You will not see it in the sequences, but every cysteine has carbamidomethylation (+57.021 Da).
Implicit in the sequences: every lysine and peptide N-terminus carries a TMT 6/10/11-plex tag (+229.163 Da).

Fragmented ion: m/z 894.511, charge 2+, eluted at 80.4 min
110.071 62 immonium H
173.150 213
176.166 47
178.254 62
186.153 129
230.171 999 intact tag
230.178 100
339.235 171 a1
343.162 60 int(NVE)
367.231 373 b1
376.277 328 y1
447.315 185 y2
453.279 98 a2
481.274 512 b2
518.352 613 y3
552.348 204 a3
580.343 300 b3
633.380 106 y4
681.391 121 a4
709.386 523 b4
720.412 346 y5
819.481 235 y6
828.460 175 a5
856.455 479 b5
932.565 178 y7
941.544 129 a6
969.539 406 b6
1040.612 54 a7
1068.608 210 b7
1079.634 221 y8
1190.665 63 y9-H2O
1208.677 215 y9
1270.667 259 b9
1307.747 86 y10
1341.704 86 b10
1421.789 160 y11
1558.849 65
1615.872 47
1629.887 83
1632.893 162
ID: HNVEFLVSDAAK (0.99)
Chemical formula: C75[13C]8H132N18[15N]2O23
Intensity explained: 90%
Bond coverage: 11 of 11
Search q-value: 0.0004

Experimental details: Material from Desulfitobacterium hafniense DCB-2 was analysed. Sample conditions: strain: DCB-2; material: cells; extract: OFF-Gel peptide fraction; fraction: 04. Cleaved with trypsin. Recorded with HCD fragmentation (instrument: Orbitrap Fusion Lumos).